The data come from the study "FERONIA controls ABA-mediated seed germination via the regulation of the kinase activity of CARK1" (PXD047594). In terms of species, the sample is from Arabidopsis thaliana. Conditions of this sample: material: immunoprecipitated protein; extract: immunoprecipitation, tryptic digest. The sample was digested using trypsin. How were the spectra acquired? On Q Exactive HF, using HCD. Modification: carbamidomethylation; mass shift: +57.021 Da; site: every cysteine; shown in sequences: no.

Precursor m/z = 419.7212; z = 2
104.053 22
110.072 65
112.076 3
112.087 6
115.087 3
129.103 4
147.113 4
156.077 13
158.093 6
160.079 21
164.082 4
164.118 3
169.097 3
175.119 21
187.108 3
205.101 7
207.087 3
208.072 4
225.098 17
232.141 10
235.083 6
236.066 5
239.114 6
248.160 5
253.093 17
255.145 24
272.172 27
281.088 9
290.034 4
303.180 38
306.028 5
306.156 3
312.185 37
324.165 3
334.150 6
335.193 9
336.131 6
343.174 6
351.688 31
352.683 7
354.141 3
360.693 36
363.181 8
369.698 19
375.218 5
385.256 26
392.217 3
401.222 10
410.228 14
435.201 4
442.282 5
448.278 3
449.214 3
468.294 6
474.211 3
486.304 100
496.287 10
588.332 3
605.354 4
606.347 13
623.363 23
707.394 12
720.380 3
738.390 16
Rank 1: MTGTLSTK
Estimated probability: 90%
Molecular formula: C34H63N9O13S | Calculated mass: 837.4266 Da | Precursor error: +1.5 ppm | Share of listed intensity explained: 10% | Cleavages seen: 6 of 7 | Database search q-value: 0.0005 | Protein match: Receptor-like cytoplasmic kinase 1 (CARK1, Q9LUT0) | Location: 249-256 | Observed mass: 837.428 Da | Cleavage: one end was not made by the enzyme
Peak labels: 104.053 -> Imm-M, 606.347 -> y6, 707.394 -> y7, 335.193 -> y3, 205.101 -> a2, 248.160 -> y2, 147.113 -> y1, 129.103 -> y1-H2O, 448.278 -> y4, 588.332 -> y6-H2O